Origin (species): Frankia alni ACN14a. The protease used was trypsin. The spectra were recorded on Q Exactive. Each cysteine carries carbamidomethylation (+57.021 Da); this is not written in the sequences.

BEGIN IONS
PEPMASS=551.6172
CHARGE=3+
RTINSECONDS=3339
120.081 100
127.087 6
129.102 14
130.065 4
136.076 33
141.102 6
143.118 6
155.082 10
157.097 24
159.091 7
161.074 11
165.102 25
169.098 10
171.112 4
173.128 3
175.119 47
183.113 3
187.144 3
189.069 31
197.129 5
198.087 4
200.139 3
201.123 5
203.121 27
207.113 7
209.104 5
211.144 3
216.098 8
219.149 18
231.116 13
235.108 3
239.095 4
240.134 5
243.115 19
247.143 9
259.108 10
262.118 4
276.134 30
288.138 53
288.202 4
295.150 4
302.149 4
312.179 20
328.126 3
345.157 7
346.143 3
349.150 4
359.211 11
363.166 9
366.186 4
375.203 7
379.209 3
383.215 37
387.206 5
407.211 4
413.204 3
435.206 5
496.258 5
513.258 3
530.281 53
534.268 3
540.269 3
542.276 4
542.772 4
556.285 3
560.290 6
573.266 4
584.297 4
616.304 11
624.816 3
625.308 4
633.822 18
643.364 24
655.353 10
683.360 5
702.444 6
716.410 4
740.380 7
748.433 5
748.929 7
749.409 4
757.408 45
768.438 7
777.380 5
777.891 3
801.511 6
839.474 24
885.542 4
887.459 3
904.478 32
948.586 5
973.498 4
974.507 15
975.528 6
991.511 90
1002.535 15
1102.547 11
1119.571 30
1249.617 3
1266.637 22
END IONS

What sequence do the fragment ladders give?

Given a precursor m/z of 551.6172 and a charge of 3+, the neutral mass equals 1651.830 Da.

The y ions, taken from the C-terminus, build up from water plus a proton (19.018):
y1 175.119: +156.101 = R
y2 312.179: +137.060 = H
y3 383.215: +71.036 = A
y4 530.281: +147.066 = F
y5 643.364: +113.083 = L/I
y6 757.408: +114.044 = N
y7 904.478: +147.070 = F
y8 991.511: +87.033 = S
y9 1119.571: +128.060 = Q
y10 1266.637: +147.066 = F
Mass difference, last y ion to MH+: 386.20 = residues left unassigned

Take a proton (1.007) as the start and read the b series from the N-terminus:
b 157.097: +156.090 = a gap that may be R, or G + V (this step gives no order)
b 288.138: +131.041 = M
b 387.206: +99.068 = V
b 534.268: +147.062 = F

These singly charged ions give only part of the sequence: [156.090]MVFQSFNLFAHR. Any L could be I.

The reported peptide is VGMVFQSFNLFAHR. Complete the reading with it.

VG weighs 156.090, for the gap of 156.090.
The whole peptide comes to 1651.829 Da, against 1651.830 measured.

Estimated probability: 99%
Peak labels: 175.119 -> y1 | 312.179 -> y2 | 383.215 -> y3 | 530.281 -> y4 | 643.364 -> y5 | 757.408 -> y6 | 379.209 -> y6(2+) | 904.478 -> y7 | 991.511 -> y8 | 496.258 -> y8(2+) | 1119.571 -> y9 | 560.290 -> y9(2+) | 1266.637 -> y10 | 633.822 -> y10(2+) | 683.360 -> y11(2+) | 777.380 -> y13(2+) | 157.097 -> b2 | 288.138 -> b3 | 387.206 -> b4 | 534.268 -> b5 | 295.150 -> y2-NH3 | 366.186 -> y3-NH3 | 513.258 -> y4-NH3 | 740.380 -> y6-NH3 | 887.459 -> y7-NH3 | 973.498 -> y8-H2O | 1102.547 -> y9-NH3 | 1249.617 -> y10-NH3 | 624.816 -> y10-H2O(2+) | 625.308 -> y10-NH3(2+) | 129.102 -> a2 | 359.211 -> a4 | 161.074 -> internal-GM-CO | 189.069 -> internal-GM | 198.087 -> internal-QS-H2O | 203.121 -> internal-MV-CO | 207.113 -> internal-SF-CO | 209.104 -> internal-AH | 216.098 -> internal-QS | 219.149 -> internal-VF-CO | 231.116 -> internal-MV | 235.108 -> internal-SF | 247.143 -> internal-VF | 262.118 -> internal-FN | 276.134 -> internal-FQ | 345.157 -> internal-FQS-H2O | 349.150 -> internal-SFN | 363.166 -> internal-FQS | 375.203 -> internal-VFQ | 435.206 -> internal-GMVF | 120.081 -> imm(F)